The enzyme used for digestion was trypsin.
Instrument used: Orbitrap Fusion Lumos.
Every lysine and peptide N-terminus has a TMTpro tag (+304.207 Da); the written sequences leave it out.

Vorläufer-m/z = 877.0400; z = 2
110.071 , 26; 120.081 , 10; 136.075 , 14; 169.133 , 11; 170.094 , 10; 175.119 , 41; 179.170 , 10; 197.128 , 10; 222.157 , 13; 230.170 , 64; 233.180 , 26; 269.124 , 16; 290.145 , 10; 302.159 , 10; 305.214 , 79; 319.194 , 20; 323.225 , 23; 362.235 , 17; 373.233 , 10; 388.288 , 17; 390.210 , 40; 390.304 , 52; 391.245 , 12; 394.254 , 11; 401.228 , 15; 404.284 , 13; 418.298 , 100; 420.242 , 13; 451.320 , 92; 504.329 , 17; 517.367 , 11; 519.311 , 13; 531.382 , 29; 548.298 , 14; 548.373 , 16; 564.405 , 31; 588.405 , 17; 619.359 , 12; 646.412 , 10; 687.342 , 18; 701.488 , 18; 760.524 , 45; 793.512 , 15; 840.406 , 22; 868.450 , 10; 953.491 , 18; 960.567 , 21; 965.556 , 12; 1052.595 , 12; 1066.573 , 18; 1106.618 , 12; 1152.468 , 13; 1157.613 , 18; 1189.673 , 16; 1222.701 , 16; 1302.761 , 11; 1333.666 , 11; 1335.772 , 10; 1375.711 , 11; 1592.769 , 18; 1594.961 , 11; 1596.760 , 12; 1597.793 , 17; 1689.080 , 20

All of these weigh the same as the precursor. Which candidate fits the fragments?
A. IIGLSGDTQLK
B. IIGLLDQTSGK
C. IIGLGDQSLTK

A
Per candidate, the matched b and y ions number 14 for A, 9 for B and 9 for C.

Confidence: 99%
Fragment matches: 305.214 (whole tag) | 390.304 (a1) | 418.298 (b1) | 451.320 (y1) | 531.382 (b2) | 564.405 (y2) | 588.405 (b3) | 701.488 (b4) | 793.512 (y4) | 960.567 (b7) | 965.556 (y6) | 1052.595 (y7) | 1189.673 (b9) | 1222.701 (y9) | 1302.761 (b10) | 1335.772 (y10)